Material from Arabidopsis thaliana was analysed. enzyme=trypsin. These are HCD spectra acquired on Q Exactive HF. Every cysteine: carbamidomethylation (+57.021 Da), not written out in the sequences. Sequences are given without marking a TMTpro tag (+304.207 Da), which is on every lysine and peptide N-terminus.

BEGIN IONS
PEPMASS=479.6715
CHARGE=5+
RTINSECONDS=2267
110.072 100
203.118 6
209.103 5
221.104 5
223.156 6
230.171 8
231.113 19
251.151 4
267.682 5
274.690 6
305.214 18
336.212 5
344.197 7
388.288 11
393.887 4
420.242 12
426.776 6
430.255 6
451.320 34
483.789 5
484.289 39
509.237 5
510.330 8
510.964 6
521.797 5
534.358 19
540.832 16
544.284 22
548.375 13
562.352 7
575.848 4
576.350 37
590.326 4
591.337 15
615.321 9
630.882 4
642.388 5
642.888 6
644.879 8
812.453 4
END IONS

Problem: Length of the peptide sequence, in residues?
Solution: The peptide has 12 residues.

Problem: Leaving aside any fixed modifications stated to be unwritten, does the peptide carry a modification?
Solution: Yes, the following: oxidation on M11.

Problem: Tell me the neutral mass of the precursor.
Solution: Neutral mass = 5 × (m/z − 1.00728) = 2393.321 Da.

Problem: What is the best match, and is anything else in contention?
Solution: DKDLAHIEEHM(ox)K (99%)

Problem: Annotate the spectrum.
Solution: 110.072 [immonium H]; 484.289 [b3++]; 576.350 [b5++]; 451.320 [y1]; 534.358 [y2-CH4SO]; 305.214 [cleaved tag]; 540.832 [b4++]; 420.242 [b1]; 644.879 [b6++]; 430.255 [b6+++]; 223.156 [int. HI-CO]; 510.964 [b8+++]; 426.776 [b2++]; 209.103 [int. AH]; 509.237 [int. HIEE]; 251.151 [int. HI]

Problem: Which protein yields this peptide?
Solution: Aminomethyltransferase, mitochondrial (GDCST, O65396), residues 153 to 164 (other genes whose proteins hold it: 1).

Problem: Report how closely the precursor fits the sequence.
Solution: Referenced to the computed m/z of 479.6712, the error is +0.7 ppm.

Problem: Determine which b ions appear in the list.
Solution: b1, b2, b3, b4, b5, b6 and b8.

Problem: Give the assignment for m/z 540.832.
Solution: Ion b4++ is the peak at m/z 540.832: the first 4 residues (DKDL), charge 2+.